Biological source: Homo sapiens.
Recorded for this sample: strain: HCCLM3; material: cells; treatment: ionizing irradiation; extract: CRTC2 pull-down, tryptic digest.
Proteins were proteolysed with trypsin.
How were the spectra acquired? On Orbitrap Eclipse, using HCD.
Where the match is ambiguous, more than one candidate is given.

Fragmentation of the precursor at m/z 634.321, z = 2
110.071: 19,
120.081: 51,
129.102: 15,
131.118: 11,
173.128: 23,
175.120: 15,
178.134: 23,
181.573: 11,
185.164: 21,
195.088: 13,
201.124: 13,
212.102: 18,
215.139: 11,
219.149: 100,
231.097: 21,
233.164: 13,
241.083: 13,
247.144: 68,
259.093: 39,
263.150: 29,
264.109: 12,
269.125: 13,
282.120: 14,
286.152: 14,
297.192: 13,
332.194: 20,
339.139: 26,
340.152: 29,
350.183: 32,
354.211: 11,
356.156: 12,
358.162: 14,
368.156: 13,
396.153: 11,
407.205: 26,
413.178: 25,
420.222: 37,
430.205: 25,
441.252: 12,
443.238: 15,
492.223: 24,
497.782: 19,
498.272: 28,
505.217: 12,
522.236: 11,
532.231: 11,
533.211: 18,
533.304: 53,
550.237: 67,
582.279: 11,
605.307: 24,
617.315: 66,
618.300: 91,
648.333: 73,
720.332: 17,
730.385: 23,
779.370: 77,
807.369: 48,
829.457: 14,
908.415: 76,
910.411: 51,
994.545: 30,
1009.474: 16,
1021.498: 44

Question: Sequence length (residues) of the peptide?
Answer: Residue count: 11.

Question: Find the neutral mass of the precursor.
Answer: The value is 1266.627 Da, the product of (m/z − 1.00728) and 2.

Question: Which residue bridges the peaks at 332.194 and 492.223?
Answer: Gap 160.029: cysteine (C) with carbamidomethylation, residue mass 160.031.

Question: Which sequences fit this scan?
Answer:
1. VFITSDLC(cam)GQK, 0.99

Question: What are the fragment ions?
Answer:
- imm F, 120.081
- y1-H2O, 129.102
- a2, 219.149
- b2, 247.144
- y3, 332.194
- y4, 492.223
- y5, 605.307
- y6, 720.332
- y7, 807.369
- y8, 908.415
- y9, 1021.498

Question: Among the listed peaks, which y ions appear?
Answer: y3, y4, y5, y6, y7, y8 and y9.

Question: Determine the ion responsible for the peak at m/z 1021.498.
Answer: The ion at m/z 1021.498 is y9, corresponding to the last 9 residues (ITSDLCGQK), charge 1+.